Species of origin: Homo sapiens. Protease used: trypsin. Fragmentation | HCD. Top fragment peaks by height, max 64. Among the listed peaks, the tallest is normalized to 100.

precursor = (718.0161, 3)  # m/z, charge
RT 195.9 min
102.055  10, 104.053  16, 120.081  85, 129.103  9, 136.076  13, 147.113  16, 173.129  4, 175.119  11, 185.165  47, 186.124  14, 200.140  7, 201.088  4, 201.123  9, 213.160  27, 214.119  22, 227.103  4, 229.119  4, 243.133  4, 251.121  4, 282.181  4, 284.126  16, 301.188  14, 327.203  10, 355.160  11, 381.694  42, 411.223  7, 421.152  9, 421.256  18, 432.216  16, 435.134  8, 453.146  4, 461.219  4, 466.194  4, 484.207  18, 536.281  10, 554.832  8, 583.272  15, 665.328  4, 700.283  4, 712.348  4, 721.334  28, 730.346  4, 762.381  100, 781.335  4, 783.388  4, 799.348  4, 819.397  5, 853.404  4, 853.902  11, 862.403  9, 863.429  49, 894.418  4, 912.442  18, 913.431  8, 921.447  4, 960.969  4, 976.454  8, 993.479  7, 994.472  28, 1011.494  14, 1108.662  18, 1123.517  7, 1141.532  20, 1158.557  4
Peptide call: VISEPGEAEVFMTPEDFVR (very strong, 99%)
Modified residues: none | Molecular formula: C96H146N22O32S | Species: Homo sapiens
Assignments: immonium E at 102.06 | immonium M at 104.05 | immonium F at 120.08 | int IS-CO at 173.13 | y(1) at 175.12 | a(2) at 185.17 | int EA at 201.09 | int IS at 201.12 | b(2) at 213.16 | int EP at 227.10 | int EV at 229.12 | b(3)-H2O at 282.18 | int EPG at 284.13 | int PGEA at 355.16 | y(6)(2+) at 381.69 | b(4)-H2O at 411.22 | y(3) at 421.26 | y(7)(2+) at 432.22 | int PGEAE at 484.21 | y(4) at 536.28 | int PGEAEV at 583.27 | y(5) at 665.33 | b(7) at 712.35 | y(6) at 762.38 | b(8) at 783.39 | y(15)-H2O(2+) at 853.40 | y(15)-NH3(2+) at 853.90 | y(15)(2+) at 862.40 | y(7) at 863.43 | b(9)-H2O at 894.42 | b(9) at 912.44 | y(8)-H2O at 976.45 | b(10)-H2O at 993.48 | y(8) at 994.47 | b(10) at 1011.49 | y(9)-H2O at 1123.52 | y(9) at 1141.53 | b(11) at 1158.56
Another precursor seems to contribute: EYC(+57.02)ISSDDLFSLPYC(+57.02)PGK [z=3] - y(1) at 147.11 | y(3) at 301.19 | b(3) at 453.15 | y(4) at 461.22 | y(6) at 721.33 | y(8) at 921.45